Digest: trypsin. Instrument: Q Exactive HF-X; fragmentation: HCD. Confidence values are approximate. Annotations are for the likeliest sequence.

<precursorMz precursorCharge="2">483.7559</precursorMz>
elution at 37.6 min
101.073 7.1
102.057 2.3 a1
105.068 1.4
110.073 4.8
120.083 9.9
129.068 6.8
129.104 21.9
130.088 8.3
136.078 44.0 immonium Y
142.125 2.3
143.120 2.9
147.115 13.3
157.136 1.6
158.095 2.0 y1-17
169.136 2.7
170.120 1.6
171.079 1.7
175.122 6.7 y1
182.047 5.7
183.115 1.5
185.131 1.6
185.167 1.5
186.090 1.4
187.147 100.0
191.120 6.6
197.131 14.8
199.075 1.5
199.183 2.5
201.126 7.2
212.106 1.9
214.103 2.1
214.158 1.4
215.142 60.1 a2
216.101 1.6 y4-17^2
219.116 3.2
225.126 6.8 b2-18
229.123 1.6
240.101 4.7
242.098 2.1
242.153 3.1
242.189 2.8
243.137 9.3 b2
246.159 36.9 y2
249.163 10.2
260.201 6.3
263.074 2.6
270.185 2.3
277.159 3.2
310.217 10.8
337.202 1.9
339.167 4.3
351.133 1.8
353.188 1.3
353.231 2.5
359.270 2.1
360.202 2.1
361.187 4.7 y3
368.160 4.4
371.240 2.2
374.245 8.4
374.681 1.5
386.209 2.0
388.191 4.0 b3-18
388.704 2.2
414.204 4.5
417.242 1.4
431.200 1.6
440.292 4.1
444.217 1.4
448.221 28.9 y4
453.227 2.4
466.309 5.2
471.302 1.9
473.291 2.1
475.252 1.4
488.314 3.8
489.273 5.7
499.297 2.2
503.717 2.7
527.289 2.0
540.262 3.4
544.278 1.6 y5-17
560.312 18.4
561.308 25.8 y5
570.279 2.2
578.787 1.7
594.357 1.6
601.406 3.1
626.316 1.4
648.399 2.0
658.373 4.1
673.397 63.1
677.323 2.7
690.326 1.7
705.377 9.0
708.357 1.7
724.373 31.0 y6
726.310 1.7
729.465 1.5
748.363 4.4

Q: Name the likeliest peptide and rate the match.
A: EIYLSDAR - very high
Probably mixed in: KM[Oxidation]ADDLVGQINAR, 3+, precursor 482.92. Ions: y3 360.202, y4 473.291, y6 658.373, b6 690.326